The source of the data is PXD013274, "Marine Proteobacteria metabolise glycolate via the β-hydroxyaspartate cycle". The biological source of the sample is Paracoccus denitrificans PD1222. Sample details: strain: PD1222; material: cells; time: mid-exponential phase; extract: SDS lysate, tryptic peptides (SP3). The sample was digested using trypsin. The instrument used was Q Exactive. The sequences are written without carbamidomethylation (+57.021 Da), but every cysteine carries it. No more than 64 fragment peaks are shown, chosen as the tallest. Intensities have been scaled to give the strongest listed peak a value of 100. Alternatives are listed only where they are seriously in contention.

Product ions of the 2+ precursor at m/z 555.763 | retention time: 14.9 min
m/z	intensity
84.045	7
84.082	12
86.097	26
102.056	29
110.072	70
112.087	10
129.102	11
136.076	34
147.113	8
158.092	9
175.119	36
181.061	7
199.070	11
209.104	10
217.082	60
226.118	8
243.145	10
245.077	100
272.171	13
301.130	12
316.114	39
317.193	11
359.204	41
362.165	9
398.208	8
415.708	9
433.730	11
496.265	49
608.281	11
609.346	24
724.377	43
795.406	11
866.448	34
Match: DEAADLHSPR
Confidence: 99%
Close rivals: -
Calculated monoisotopic mass: 1109.5102 Da
Intensity explained: 79%
Bonds covered: 8 of 9
Protein match: DUF1178 family protein (Pden_2570, A1B563)
Residues: 57-66
Species: Paracoccus denitrificans
Order taken from the database: D1-E2
Annotation:
84.045	7	imm(E-18)
84.082	12	n/a
86.097	26	imm(L/I)
102.056	29	imm(E)
110.072	70	imm(H)
112.087	10	imm(R-17)
129.102	11	n/a
136.076	34	n/a
147.113	8	n/a
158.092	9	y1-17
175.119	36	y1
181.061	7	n/a
199.070	11	n/a
209.104	10	n/a
217.082	60	a2
226.118	8	n/a
243.145	10	n/a
245.077	100	b2
272.171	13	y2
301.130	12	n/a
316.114	39	b3
317.193	11	n/a
359.204	41	y3
362.165	9	n/a
398.208	8	y7^2
415.708	9	n/a
433.730	11	y8^2
496.265	49	y4
608.281	11	n/a
609.346	24	y5
724.377	43	y6
795.406	11	y7
866.448	34	y8